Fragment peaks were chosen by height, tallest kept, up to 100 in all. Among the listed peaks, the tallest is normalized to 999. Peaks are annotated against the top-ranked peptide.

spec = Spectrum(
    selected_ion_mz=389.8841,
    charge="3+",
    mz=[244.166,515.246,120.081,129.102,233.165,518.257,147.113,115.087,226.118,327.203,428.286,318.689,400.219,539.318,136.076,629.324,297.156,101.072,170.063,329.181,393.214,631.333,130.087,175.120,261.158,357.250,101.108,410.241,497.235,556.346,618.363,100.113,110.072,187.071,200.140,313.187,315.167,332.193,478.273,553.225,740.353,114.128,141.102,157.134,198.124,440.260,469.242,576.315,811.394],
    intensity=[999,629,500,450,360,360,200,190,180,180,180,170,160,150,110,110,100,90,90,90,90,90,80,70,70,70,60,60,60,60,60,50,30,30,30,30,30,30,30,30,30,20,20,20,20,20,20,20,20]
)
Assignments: 147.113 (y1+ +K) | 244.166 (y2+ +P) | 357.250 (y3+ +I) | 428.286 (y4+ +A) | 556.346 (y5+ +Q) | 327.203 (y6++ +P) | 200.140 (b2+ +KA) | 329.181 (b3+ +E) | 400.219 (b4+ +A) | 515.246 (b5+ +D) | 740.353 (b7+ +PQ) | 811.394 (b8+ +A) | 129.102 (y1-H2O+) | 130.087 (y1-NH3+) | 539.318 (y5-NH3+) | 318.689 (y6-NH3++) | 497.235 (b5-H2O+) | 101.108 (a1+) | 187.071 (int. AD) | 198.124 (int. PQ-CO) | 226.118 (int. PQ) | 297.156 (int. PQA) | 313.187 (int. QAI) | 410.241 (int. PQAI) | 101.072 (imm(Q))
Matches:
1. KAEADPQAIPK [secure]
Matched intensity: 63%; Backbone bonds with an ion: 9 of 10; Protein: Methyl-CpG-binding protein 2 (Mecp2, Q9Z2D6); Location: 256-266

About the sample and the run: In terms of species, the sample is from Mus musculus. Sample details: material: brain. Protease for the digest: trypsin. Measurements were performed with Q Exactive as the instrument.